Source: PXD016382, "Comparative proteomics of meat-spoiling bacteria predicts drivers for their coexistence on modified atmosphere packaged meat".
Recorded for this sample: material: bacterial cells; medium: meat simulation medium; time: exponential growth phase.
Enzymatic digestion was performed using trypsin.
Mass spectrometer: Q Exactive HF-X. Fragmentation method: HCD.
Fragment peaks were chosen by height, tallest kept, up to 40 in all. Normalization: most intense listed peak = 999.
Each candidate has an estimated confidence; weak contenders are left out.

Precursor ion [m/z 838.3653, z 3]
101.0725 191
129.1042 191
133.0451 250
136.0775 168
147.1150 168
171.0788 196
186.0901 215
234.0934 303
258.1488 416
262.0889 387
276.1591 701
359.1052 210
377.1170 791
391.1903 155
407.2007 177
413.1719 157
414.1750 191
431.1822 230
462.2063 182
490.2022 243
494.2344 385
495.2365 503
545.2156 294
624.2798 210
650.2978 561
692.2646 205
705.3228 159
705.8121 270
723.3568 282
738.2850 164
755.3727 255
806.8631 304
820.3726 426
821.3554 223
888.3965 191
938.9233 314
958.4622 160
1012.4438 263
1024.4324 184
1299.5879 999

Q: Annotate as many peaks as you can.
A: 101.0725 (Imm-Q) | 129.1042 (y1-H2O) | 133.0451 (a1) | 136.0775 (Imm-Y) | 147.1150 (y1) | 186.0901 (internal-GQ) | 234.0934 (a2) | 258.1488 (y2-H2O) | 262.0889 (b2) | 276.1591 (y2) | 359.1052 (b3-H2O) | 377.1170 (b3) | 391.1903 (y3) | 462.2063 (a4) | 490.2022 (b4) | 650.2978 (y11²⁺) | 705.3228 (y12-H2O²⁺) | 705.8121 (y12-NH3²⁺) | 738.2850 (b6) | 806.8631 (y14²⁺) | 888.3965 (y15²⁺) | 938.9233 (y16²⁺) | 958.4622 (y8) | 1012.4438 (y17²⁺) | 1299.5879 (y11)

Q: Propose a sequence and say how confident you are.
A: C[Carbamidomethyl]TDLM[Oxidation]TYGQQPDESTHELDEK - high, 99%

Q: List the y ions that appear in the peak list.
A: y1, y2, y3, y8, y11, y14, y15, y16 and y17.

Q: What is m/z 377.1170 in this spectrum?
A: m/z 377.1170, ion b3, the first 3 residues (CTD), charge 1+.

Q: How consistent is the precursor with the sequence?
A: Calculated m/z 838.3529 implies an error of +14.7 ppm.